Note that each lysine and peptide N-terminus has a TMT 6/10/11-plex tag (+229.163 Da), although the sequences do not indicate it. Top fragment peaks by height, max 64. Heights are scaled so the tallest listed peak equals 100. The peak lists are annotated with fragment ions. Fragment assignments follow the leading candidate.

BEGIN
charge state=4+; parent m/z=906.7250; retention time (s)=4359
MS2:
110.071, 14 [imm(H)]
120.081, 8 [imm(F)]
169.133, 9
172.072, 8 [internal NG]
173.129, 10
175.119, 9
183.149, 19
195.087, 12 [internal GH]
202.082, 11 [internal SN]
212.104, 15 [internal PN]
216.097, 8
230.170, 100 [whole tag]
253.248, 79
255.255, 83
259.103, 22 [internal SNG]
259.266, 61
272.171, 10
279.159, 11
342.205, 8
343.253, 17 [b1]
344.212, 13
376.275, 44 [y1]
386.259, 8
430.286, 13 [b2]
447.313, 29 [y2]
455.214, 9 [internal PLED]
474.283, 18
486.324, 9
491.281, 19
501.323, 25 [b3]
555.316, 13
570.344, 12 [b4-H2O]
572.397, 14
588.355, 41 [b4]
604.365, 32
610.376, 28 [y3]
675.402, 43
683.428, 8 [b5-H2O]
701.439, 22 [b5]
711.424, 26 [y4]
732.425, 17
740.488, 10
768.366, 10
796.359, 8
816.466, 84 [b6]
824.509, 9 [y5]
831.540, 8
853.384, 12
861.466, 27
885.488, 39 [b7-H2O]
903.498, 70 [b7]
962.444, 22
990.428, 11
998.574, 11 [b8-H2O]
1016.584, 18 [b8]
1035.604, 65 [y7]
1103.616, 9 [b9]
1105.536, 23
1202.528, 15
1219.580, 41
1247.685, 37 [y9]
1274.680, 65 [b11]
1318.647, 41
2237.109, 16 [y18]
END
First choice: LSASLDSISNGIPLEDFGHGHPDPNLTYAK [99%]
PTMs: only the fixed ones | Calculated mass: 3622.8673 Da | Error: +1.0 ppm | Matched intensity: 55% | Cleavages seen: 18 of 29 | Source protein: Phosphoglucomutase, chloroplastic (PGMP, Q9SM59) | Neutral mass: 3622.871 Da | Order not shown by the fragments: N10-G11, P13-H21, P22-D23, P24-N25

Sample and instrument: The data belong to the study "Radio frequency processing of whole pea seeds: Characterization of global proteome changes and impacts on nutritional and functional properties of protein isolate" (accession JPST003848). Sample: Lathyrus oleraceus subsp. oleraceus. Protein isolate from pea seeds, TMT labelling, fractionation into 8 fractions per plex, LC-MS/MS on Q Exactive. Digestion: trypsin. Data were collected on Q Exactive.